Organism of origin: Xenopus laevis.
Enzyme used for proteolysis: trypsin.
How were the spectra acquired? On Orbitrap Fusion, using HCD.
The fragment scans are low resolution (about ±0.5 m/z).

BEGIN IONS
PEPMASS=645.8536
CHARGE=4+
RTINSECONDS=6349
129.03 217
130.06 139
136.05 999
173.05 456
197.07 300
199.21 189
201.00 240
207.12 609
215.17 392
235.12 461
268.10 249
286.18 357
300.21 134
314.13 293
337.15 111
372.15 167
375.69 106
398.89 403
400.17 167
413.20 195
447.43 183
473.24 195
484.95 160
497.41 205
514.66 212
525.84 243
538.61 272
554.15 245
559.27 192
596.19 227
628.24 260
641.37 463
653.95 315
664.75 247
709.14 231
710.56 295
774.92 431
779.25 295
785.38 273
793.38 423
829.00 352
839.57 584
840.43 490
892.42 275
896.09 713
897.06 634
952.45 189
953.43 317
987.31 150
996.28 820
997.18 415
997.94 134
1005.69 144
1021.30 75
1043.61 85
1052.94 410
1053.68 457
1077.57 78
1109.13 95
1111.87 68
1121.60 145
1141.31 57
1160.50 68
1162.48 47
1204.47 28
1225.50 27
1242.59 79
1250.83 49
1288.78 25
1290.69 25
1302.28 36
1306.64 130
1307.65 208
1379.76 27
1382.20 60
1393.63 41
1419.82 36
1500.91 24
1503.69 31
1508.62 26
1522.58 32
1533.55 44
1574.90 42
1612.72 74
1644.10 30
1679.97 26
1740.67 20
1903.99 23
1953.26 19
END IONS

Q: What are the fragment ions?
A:
y6++: 314.13
y10: 1121.60
y12: 1306.64
y12++: 653.95
y13: 1419.82
y13++: 710.56
y14++: 774.92
y15++: 839.57
y16++: 896.09
y17: 1903.99
y17++: 952.45
y18++: 996.28
y18+++: 664.75
y19++: 1052.94
y20++: 1109.13
b2: 235.12
y1-H2O: 129.03
y12-H2O: 1288.78
y18-H2O++: 987.31
y19-H2O++: 1043.61
a2: 207.12
precursor-H2O++++: 641.37
imm(Y): 136.05

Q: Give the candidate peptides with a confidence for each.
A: YAELLSIIEELGKEIRPTYAGSK, probability 99%

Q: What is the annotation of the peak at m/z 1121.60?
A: m/z 1121.60, ion y10, the last 10 residues (EIRPTYAGSK), charge 1+.

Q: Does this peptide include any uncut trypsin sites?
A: It contains 1, located after K13.

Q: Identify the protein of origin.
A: Cyclin-dependent kinase 2-associated protein 1 isoform X1 (cdk2ap1.S, A0A1L8HQM6), residues 68 to 90.

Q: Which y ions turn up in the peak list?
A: y6, y10, y12, y13, y14, y15, y16, y17, y18, y19 and y20.